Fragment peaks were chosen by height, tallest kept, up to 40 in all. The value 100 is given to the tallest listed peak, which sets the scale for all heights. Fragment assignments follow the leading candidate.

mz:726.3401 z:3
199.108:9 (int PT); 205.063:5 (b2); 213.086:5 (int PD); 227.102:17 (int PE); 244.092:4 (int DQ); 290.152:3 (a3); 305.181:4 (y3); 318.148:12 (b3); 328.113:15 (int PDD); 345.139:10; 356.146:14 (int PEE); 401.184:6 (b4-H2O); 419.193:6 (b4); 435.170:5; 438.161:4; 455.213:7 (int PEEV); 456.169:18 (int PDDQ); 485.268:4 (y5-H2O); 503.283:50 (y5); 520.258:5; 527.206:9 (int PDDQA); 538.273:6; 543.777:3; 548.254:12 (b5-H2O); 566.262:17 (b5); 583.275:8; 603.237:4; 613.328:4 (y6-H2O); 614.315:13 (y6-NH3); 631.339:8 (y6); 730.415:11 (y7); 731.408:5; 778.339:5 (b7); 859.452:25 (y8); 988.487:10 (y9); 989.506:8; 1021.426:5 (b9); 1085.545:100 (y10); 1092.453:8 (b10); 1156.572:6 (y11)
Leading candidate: M(+15.99)GITFPDDQAPEEVQPTSAK - 99%
Modifications: oxidation on M1
Monoisotopic mass: 2175.9994 Da
Bonds covered: 13 of 19
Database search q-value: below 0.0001
Observed mass: 2175.998 Da
Stretches of unproven order: M1-G2, P6-D7, D8-Q9, P16-T17, S18-K20

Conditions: The biological material was derived from Sordaria macrospora. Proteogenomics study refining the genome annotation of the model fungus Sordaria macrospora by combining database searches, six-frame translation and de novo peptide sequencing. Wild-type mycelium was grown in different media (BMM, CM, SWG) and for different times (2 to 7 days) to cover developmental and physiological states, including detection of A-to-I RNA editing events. Recorded for this sample: strain: R19027 (wild type); genotype: wild type; genome: PRJNA391581; material: mycelium; time: 7 days; medium: BMM liquid medium; method: trypsin digestion, pH 8. Digestion of the proteins employed trypsin.